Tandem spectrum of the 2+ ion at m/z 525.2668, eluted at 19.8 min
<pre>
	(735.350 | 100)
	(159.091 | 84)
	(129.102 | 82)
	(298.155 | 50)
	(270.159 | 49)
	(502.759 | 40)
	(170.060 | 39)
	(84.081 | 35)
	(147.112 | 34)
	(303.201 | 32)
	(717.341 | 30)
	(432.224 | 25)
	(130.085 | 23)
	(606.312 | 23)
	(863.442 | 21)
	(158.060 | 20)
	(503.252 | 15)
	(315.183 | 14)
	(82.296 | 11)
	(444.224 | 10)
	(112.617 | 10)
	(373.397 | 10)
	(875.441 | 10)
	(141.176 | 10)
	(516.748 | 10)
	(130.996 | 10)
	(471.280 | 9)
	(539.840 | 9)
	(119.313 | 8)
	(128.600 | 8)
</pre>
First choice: WKETSDGVK
Reliability: near certain
Monoisotopic mass: 1048.5189 Da | Mass error: +0.1 ppm | Intensity explained: 69% | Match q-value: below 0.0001 | From protein: Na+-efflux ABC transporter (ATP-binding protein) (BATR1942_02570, A0ABM5LU78) | Position in protein: 245-253 | Neutral mass: 1048.519 Da
Identified fragments:
<pre>
	(735.350 | 100) = y7+
	(159.091 | 84) = W immonium
	(129.102 | 82) = y1-H2O+
	(298.155 | 50) = b2-NH3+
	(270.159 | 49) = ?
	(502.759 | 40) = ?
	(170.060 | 39) = ?
	(84.081 | 35) = K-NH3 immonium
	(147.112 | 34) = y1+
	(303.201 | 32) = y3+
	(717.341 | 30) = y7-H2O+
	(432.224 | 25) = y8++
	(130.085 | 23) = y1-NH3+
	(606.312 | 23) = y6+
	(863.442 | 21) = y8+
	(158.060 | 20) = ?
	(503.252 | 15) = ?
	(315.183 | 14) = b2+
	(82.296 | 11) = ?
	(444.224 | 10) = b3+
	(112.617 | 10) = ?
	(373.397 | 10) = ?
	(875.441 | 10) = ?
	(141.176 | 10) = ?
	(516.748 | 10) = precursor-NH3++
	(130.996 | 10) = ?
	(471.280 | 9) = ?
	(539.840 | 9) = ?
	(119.313 | 8) = ?
	(128.600 | 8) = ?
</pre>

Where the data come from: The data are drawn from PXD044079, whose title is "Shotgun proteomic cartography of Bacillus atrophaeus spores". Sample organism: Bacillus atrophaeus ATCC 9372. Sample conditions: strain: ATCC 9372; material: spores; extract: SDS-PAGE single band, trypsin digest. Proteins were cut into peptides with trypsin. The spectra were recorded on Q Exactive HF.